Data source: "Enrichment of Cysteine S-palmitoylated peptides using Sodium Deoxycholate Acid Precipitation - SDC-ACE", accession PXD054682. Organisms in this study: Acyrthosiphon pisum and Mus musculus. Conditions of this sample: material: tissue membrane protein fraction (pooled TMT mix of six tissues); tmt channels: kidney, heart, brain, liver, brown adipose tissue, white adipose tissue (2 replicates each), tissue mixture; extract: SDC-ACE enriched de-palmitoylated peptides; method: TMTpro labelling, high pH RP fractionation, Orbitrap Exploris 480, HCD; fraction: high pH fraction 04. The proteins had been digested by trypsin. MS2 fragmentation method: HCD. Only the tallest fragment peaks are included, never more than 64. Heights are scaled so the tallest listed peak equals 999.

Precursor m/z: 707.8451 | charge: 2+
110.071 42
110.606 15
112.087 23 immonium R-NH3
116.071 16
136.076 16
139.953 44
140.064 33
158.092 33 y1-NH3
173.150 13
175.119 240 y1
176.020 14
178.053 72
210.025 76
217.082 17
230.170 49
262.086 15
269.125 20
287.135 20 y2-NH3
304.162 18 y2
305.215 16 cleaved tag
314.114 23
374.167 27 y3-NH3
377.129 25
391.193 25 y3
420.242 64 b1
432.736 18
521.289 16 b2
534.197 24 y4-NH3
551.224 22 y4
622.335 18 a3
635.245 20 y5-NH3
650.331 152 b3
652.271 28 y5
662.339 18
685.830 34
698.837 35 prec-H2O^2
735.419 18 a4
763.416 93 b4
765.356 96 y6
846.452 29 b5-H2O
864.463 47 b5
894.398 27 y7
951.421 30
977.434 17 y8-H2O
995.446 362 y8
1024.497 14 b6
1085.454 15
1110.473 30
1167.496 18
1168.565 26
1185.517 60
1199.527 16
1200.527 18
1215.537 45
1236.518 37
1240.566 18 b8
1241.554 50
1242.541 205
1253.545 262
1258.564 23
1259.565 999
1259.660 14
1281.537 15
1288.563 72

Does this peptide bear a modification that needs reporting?
The answer is yes: a TMTpro tag on the N-terminus and carbamidomethylation on C6.

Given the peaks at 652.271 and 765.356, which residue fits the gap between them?
The spacing of 113.085 matches leucine or isoleucine (L/I), whose residue mass is 113.084.

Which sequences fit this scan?
(+304.21)-DTEITC(+57.02)SER, 99%

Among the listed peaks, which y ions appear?
y1, y2, y3, y4, y5, y6, y7 and y8.